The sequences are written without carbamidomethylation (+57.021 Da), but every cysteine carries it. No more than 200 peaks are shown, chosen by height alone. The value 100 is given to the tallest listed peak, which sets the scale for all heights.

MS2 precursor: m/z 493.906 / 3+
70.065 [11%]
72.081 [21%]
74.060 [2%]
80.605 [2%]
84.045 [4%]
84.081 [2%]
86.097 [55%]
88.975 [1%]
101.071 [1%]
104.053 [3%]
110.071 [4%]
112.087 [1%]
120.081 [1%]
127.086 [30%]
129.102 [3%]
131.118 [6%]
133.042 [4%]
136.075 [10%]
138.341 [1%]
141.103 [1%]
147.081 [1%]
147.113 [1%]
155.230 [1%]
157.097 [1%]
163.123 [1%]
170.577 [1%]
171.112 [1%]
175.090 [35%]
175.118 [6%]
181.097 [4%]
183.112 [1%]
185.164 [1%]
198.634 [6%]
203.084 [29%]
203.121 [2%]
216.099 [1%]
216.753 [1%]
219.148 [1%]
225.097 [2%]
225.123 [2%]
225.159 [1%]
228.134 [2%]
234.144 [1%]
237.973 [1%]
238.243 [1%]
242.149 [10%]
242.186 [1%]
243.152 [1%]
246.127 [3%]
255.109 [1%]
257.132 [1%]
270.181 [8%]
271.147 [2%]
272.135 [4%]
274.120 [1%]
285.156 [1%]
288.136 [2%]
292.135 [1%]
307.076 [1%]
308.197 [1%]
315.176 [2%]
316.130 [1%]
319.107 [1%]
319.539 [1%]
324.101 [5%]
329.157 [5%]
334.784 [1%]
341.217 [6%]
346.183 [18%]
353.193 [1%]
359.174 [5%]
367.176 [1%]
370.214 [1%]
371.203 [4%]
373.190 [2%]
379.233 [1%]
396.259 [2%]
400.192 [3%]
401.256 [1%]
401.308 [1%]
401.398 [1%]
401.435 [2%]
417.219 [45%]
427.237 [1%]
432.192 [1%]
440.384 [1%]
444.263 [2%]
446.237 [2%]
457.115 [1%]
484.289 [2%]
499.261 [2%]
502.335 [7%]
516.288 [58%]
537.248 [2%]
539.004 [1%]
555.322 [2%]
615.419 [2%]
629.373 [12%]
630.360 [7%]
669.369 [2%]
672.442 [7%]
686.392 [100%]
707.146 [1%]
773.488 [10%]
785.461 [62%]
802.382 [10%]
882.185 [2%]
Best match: LQYCISCAIHSK
Estimated probability: 0.99
Other possibilities: n/a
Modifications: only the fixed ones
Molecular formula: C63H102N18O19S2
Matched intensity: 17%
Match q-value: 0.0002
Observed mass: 1478.696 Da
Fragment matches: 147.113 y1 +K, 74.060 y1++, 234.144 y2 +S, 371.203 y3 +H, 484.289 y4 +I, 555.322 y5 +A, 802.382 y7 +SC, 242.149 b2 +LQ, 129.102 y1-H2O, 353.193 y3-H2O, 225.123 b2-NH3, 84.045 imm(Q-NH3), 84.081 imm(K-NH3), 86.097 imm(L/I), 101.071 imm(Q), 110.071 imm(H), 133.042 imm(C(cam)), 136.075 imm(Y), 243.152 b2 iso1
Likely co-fragmented peptide: AMVGLVAGGGR, 2+, precursor 494.27. Ions: 175.118 y1, 203.084 b2, 346.183 y4, 359.174 b4, 417.219 y5, 516.288 y6, 629.373 y7, 686.392 y8, 785.461 y9

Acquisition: Source organism: Schistosoma mansoni. Peptides were generated by digestion with trypsin. The data come from Q Exactive HF.